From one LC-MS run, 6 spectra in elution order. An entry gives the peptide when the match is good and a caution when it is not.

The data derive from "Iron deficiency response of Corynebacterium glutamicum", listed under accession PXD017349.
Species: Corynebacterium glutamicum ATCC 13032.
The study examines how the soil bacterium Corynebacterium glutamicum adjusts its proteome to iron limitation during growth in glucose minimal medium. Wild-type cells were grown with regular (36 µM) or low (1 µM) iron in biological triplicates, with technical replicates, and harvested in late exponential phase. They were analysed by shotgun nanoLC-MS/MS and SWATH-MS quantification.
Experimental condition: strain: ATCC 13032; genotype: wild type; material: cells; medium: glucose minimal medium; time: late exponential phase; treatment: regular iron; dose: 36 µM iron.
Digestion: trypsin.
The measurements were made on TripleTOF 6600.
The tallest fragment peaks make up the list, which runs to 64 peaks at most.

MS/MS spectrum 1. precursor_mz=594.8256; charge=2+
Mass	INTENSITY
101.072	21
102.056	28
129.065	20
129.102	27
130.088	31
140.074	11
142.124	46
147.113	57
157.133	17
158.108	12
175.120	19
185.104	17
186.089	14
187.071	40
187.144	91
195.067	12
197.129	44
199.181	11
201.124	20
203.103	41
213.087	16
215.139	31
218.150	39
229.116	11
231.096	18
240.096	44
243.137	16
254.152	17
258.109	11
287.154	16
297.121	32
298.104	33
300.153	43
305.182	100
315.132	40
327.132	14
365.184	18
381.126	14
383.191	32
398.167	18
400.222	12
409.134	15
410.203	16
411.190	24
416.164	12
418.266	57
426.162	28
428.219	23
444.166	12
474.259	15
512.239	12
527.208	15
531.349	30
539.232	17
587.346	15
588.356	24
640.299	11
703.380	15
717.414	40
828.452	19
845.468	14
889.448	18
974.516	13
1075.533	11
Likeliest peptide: ITEQGEIISAK
Confidence in the match: 0.99
Also possible: none in contention
Explained intensity: 50% | Precursor neutral mass: 1187.637 Da
Fragment ions: y_1 at 147.113, y_2 at 218.150, y_3 at 305.182, y_4 at 418.266, y_5 at 531.349, y_7 at 717.414, y_8 at 845.468, y_9 at 974.516, b_2 at 215.139, y_1-18 at 129.102, y_1-17 at 130.088, y_2-17 at 201.124, y_8-17 at 828.452, b_2-18 at 197.129, b_5-17 at 512.239, b_6-18 at 640.299, a_2 at 187.144, EQG-18 internal at 297.121, GEI internal at 300.153, EQG internal at 315.132, imm Q at 101.072, imm E at 102.056

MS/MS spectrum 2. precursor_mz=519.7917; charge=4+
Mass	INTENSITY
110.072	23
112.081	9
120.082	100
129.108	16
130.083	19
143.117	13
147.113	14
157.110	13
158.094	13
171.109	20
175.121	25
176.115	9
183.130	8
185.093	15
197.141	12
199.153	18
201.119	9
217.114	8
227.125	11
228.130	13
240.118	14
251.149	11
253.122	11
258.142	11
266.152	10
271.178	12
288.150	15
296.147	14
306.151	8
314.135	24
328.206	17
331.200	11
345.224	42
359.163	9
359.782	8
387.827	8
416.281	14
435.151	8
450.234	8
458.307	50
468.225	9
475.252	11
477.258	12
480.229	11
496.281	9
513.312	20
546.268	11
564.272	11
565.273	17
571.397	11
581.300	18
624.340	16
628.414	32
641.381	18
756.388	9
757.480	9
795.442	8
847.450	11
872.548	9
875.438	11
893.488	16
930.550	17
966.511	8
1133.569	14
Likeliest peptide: SPEIHQKVETGELGIIGLR
Confidence in the match: 0.90
Also possible: none in contention
Explained intensity: 29% | Precursor neutral mass: 2075.138 Da
Fragment ions: y_1 at 175.121, y_3 at 345.224, y_4 at 458.307, y_5 at 571.397, y_6 at 628.414, b_2 at 185.093, b_3 at 314.135, b_5 at 564.272, y_1-18 at 157.110, y_1-17 at 158.094, y_2-17 at 271.178, b_5-18 at 546.268, imm H at 110.072

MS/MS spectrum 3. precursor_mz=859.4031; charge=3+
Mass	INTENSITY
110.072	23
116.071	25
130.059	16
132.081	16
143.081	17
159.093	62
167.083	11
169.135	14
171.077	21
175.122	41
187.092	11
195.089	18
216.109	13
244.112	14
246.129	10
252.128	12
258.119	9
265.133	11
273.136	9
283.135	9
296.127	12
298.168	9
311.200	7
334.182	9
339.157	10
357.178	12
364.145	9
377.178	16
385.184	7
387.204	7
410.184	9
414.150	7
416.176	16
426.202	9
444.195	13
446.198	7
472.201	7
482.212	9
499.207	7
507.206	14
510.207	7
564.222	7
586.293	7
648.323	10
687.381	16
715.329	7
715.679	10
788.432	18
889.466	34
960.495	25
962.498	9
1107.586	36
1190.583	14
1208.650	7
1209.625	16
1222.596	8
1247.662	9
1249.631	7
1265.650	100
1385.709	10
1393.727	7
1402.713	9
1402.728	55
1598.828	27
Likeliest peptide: STGGWDESGTPVHGTFATTAQALER
Confidence in the match: 0.90
Also possible: none in contention
Explained intensity: 44% | Precursor neutral mass: 2575.187 Da
Fragment ions: y_1 at 175.122, y_6 at 687.381, y_7 at 788.432, y_8 at 889.466, y_9 at 960.495, y_10 at 1107.586, y_11 at 1208.650, y_12 at 1265.650, y_13 at 1402.713, y_15 at 1598.828, y_12-18 at 1247.662, b_2-18 at 171.077, HG internal at 195.089, imm H at 110.072, imm W at 159.093

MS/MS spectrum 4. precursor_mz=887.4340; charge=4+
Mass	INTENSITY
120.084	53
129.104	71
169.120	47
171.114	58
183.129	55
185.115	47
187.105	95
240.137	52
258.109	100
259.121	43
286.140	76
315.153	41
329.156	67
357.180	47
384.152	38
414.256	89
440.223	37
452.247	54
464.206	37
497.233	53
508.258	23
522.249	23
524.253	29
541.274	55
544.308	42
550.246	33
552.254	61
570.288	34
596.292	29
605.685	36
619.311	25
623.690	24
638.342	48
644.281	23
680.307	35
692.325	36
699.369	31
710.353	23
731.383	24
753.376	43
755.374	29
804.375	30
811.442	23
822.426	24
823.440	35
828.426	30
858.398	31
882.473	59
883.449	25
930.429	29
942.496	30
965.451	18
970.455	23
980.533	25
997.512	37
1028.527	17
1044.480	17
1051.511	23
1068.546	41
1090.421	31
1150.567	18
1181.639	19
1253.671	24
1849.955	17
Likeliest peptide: VADAAAAAKANSQEELAAVDVDGQTADAALQEFSAK
Confidence in the match: 0.60
Also possible: none of these - 0.40
Precursor neutral mass: 3545.707 Da
Fragment ions: y_4 at 452.247, y_7 at 822.426, y_11 at 1150.567, b_2 at 171.114, b_3 at 286.140, b_4 at 357.180, b_7 at 570.288, y_1-18 at 129.104, y_6-17 at 692.325, y_14-17^2 at 710.353, y_21-18^2 at 1051.511, b_10-17 at 823.440

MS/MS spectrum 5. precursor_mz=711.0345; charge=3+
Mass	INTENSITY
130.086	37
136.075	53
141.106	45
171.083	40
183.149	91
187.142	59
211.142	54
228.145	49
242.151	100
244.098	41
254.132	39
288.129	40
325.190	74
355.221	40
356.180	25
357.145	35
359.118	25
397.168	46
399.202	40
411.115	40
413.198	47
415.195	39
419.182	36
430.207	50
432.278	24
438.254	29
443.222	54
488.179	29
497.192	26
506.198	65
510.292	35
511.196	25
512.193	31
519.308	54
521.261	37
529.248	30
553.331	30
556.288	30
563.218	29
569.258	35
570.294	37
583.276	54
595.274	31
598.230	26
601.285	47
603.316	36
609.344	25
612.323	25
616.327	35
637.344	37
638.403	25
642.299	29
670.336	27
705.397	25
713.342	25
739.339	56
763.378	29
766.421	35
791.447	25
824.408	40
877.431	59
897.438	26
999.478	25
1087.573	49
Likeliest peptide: STEGMIQLIAPLNEDSTIAK
Confidence in the match: 0.90
Also possible: none in contention
Explained intensity: 18% | Precursor neutral mass: 2130.082 Da
Fragment ions: y_4 at 432.278, y_5 at 519.308, y_7 at 763.378, y_8 at 877.431, y_10 at 1087.573, b_5 at 506.198, y_1-17 at 130.086, y_6-18 at 616.327, y_8-18^2 at 430.207, b_4-18 at 357.145, b_5-18 at 488.179

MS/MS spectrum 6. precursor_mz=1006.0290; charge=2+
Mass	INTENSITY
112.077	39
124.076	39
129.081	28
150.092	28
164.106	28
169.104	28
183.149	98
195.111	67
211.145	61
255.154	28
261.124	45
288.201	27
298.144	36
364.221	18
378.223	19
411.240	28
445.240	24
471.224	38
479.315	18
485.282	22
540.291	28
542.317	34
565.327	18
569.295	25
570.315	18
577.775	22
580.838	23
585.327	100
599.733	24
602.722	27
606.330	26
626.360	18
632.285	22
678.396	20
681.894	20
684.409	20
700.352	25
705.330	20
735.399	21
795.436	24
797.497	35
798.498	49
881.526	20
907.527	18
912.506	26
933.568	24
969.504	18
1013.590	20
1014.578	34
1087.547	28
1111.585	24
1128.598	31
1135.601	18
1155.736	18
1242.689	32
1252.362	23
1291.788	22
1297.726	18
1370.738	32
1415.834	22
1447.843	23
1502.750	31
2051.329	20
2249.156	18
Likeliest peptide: WLPLMELDTDIVPAELR
Confidence in the match: 0.90
Also possible: none in contention
Explained intensity: 17% | Precursor neutral mass: 2010.043 Da
Fragment ions: y_2 at 288.201, y_5 at 585.327, y_6 at 684.409, y_7 at 797.497, y_8 at 912.506, y_9 at 1013.590, y_10 at 1128.598, y_12 at 1370.738, y_10-17 at 1111.585